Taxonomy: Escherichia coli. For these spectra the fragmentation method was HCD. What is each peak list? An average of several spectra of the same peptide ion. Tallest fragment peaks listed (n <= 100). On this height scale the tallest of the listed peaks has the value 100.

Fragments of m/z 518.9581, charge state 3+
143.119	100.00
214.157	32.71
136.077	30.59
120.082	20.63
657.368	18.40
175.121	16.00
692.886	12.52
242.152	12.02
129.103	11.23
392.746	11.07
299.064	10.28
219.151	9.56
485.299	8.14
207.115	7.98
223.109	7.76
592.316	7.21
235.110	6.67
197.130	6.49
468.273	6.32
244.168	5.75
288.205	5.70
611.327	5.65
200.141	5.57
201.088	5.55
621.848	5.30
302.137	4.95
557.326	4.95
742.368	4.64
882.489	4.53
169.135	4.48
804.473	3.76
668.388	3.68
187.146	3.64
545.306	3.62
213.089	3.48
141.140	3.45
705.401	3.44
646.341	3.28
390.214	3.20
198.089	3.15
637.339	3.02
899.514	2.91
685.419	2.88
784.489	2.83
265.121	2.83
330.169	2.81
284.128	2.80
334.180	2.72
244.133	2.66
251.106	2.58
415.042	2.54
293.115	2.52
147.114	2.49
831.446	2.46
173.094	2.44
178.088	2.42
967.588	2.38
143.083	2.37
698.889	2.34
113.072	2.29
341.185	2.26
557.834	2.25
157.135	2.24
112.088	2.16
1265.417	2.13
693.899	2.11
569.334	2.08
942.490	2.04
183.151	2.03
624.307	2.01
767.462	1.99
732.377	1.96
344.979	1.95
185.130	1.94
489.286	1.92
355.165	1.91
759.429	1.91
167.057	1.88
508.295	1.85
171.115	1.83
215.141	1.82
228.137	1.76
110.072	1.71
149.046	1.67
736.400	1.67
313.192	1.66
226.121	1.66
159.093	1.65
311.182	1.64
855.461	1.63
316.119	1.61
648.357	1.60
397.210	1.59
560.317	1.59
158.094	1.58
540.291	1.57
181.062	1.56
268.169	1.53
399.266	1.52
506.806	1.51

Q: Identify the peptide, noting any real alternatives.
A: (cam)-LAAETIDVSLPGRR
Match confidence: 99%

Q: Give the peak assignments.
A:
112.088 → imm R-NH3
143.083 → int AA
143.119 → a_1
158.094 → y_1-NH3
171.115 → b_1
173.094 → int AE-CO
175.121 → y_1
187.146 → int TI-CO
197.130 → int TI-H2O
201.088 → int AE
214.157 → a_2
215.141 → int TI
242.152 → b_2
268.169 → int LPG
284.128 → int AET-H2O
302.137 → int AET
311.182 → int PGR
313.192 → b_3
330.169 → int TID
392.746 → y_7^2
468.273 → y_4-NH3
485.299 → y_4
506.806 → y_9^2
557.326 → y_10^2
557.834 → y_10^2 13C
621.848 → y_11^2
648.357 → y_12-H2O^2
657.368 → y_12^2
668.388 → y_6-NH3
685.419 → y_6
692.886 → y_13^2
767.462 → y_7-NH3
784.489 → y_7
882.489 → y_8-NH3
899.514 → y_8